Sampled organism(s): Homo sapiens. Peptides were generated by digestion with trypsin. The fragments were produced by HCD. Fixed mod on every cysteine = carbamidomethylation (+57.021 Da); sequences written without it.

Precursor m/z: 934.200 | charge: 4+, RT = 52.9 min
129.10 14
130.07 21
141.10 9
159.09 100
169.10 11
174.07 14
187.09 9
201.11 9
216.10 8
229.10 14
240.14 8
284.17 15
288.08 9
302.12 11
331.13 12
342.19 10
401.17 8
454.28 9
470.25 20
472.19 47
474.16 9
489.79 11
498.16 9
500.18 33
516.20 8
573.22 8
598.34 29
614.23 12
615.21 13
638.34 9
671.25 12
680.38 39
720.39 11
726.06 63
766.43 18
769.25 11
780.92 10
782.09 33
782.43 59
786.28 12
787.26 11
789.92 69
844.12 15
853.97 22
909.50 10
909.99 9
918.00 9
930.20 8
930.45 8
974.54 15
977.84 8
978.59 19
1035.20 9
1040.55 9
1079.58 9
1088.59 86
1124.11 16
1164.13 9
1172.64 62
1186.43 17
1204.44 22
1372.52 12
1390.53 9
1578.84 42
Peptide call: QSDWN(+0.98)GDLDGDWPAPMLQKPPYQDGLKPEGIHK (confidence 90%)
Modifications: deamidation on N5
Theoretical neutral mass: 3732.7519 Da
Bond coverage: 14 of 32
Protein: Calreticulin-3 (CALR3, Q96L12)
Location: 240-272
Residues the ladder does not order: Q1-S2, W4-D11, P15-M16, P20-D24, G25-K27, P28-E29, G30-I31, H32-K33
Marked peaks:
159.09 W immonium
1088.59 y19^2+
789.92 y14^2+
726.06 y19^3+
1172.64 y21^2+
782.43 y21^3+ M+1
1578.84 y14
680.38 y6
500.18 b4-17
782.09 y21^3+
598.34 int. PMLQK
853.97 y15^2+
1204.44 b11
470.25 int. PMLQ
978.59 y9
1186.43 b11-18
1124.11 y20^2+
844.12 y22^3+
284.17 y2
974.54 y17^2+
129.10 y1-18
229.10 int. PM
615.21 b5-17
614.23 b5-18
671.25 b6-18
331.13 b3
786.28 b7-18
1372.52 b12-18
302.12 int. DW
169.10 int. PA
787.26 b7-17
489.79 y9^2+
342.19 int. PML
780.92 y14-18^2+
288.08 int. N(+0.98)GD
1079.58 y19-18^2+
454.28 y4
638.34 int. PAPMLQ
474.16 int. DWN(+0.98)G
1390.53 b12
201.11 int. PM-28
1164.13 y21-17^2+
918.00 y16^2+
141.10 int. PA-28
401.17 int. N(+0.98)GDL
216.10 b2